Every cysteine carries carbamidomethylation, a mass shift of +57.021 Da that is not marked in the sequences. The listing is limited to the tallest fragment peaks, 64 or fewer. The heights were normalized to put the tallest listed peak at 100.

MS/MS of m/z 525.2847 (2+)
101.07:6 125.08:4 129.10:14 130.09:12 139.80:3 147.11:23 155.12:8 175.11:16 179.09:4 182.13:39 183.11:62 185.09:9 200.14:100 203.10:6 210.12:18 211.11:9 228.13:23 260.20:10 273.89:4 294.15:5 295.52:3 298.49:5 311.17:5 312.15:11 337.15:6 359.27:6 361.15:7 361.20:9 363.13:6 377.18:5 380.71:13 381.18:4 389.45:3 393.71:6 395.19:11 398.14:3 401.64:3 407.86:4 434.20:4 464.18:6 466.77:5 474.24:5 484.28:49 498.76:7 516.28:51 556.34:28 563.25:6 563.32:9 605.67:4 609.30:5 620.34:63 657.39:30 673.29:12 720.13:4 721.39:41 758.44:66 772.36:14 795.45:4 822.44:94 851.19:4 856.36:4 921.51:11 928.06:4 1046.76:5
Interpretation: QVTTGGM(ox)VLK
Est. probability: 99%
Modified residues: oxidation on M7
Elemental formula: C44H80N12O15S
Theoretical neutral mass: 1048.5587 Da
Precursor neutral mass: 1048.555 Da
Stretches of unproven order: G6-M7
Peak labels:
101.07	a1
129.10	y1-H2O
130.09	y1-NH3
147.11	y1
175.11	int(TT-CO)
185.09	int(TT-H2O)
200.14	a2
203.10	int(TT)
210.12	b2-H2O
211.11	b2-NH3
228.13	b2
260.20	y2
311.17	b3-H2O
312.15	b3-NH3
359.27	y3
361.20	y7^2
363.13	int(TGGM(ox))
516.28	p-H2O^2
556.34	y6-CH4SO
563.32	y5
620.34	y6
657.39	y7-CH4SO
673.29	b7-H2O
721.39	y7
758.44	y8-CH4SO
772.36	b8-H2O
822.44	y8
921.51	y9

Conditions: The specimen is from Homo sapiens. Fragmentation = HCD.